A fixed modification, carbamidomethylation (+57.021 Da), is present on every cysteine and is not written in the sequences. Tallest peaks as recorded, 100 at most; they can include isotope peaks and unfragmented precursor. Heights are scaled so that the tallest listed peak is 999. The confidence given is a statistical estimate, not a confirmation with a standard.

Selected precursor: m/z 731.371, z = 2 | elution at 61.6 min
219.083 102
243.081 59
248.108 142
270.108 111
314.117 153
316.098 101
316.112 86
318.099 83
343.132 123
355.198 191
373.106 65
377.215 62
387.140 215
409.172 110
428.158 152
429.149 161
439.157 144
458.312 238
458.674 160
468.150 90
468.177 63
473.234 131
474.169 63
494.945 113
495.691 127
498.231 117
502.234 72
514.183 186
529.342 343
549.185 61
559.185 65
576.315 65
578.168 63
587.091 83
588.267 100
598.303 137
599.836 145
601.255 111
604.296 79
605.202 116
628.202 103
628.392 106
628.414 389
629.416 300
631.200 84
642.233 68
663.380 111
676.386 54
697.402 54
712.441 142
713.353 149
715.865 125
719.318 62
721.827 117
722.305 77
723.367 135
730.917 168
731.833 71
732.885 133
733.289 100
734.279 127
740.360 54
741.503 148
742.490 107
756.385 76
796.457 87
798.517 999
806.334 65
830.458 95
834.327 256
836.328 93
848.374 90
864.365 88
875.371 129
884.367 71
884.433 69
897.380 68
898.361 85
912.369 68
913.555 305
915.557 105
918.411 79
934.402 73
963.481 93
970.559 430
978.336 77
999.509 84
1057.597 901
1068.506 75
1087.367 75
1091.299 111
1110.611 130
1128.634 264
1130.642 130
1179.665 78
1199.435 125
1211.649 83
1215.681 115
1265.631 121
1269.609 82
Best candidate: DMSASGDGIVAGLIR 0.99
Formula: C60H104N18O22S; Theoretical neutral mass: 1460.7293 Da; Share of listed intensity explained: 41%; Backbone bonds with an ion: 10 of 14; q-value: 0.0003; Precursor neutral mass: 1460.727 Da; Order not fixed by the main ion series: D1-M2, G12-R15
Ion assignments:
219.08	a2+
316.10	b3-H2O+
387.14	b4-H2O+
458.31	y4+
474.17	b5-H2O+
529.34	y5+
549.19	b6+
599.84	y13-NH3++
628.41	y6+
629.42	y6+ isotope
741.50	y7+
798.52	y8+
806.33	a9+
834.33	b9+
913.56	y9+
970.56	y10+
1057.60	y11+
1110.61	y12-H2O+
1128.63	y12+
1215.68	y13+
1269.61	b14-H2O+

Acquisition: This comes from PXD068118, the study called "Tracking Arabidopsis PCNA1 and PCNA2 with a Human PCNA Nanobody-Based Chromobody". Organism of origin: Arabidopsis thaliana. Sample details: material: flower buds; treatment: pull-down with RFP-Trap; extract: formaldehyde cross-linked RFP-Trap immunoprecipitate. Enzyme used for proteolysis: trypsin. The mass spectrometer was timsTOF Pro 2.